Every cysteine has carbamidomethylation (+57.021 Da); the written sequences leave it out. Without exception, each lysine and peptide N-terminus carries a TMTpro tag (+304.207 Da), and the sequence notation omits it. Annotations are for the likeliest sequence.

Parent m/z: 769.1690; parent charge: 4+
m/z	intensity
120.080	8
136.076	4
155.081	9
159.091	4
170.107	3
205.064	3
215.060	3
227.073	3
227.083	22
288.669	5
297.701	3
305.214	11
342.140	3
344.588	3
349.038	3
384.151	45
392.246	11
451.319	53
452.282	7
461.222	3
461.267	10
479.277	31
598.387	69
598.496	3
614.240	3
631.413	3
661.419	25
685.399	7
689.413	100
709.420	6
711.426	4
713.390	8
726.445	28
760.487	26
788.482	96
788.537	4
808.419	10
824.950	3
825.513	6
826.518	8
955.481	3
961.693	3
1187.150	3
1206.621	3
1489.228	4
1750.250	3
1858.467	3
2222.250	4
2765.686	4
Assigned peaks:
b4 689.413
b5 788.482
y2 598.387
y1 451.319
internal PGND 384.151
b2 479.277
y3 726.445
a5 760.487
a4 661.419
cleaved tag 305.214
b1 392.246
b2-H2O 461.267
internal PG 155.081
F immonium 120.080
y4 825.513
y3-NH3 709.420
internal GM(+15.99) 205.064
First choice: SSPLVPGNDPTLLFTNSGM(+15.99)VQFK (very likely)
Chemical formula: C126[13C]14H223N29[15N]4O41S
Mass error: +0.6 ppm
Explained intensity: 79%
Cleavages seen: 8 of 22
Neutral mass: 3072.647 Da
Residues the ladder does not order: P3-L4, P6-M19

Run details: For digestion, trypsin was used. The data come from Orbitrap Exploris 480. These are deconvoluted peaks, so an ion of higher charge, the precursor included, can appear at its 1+ m/z.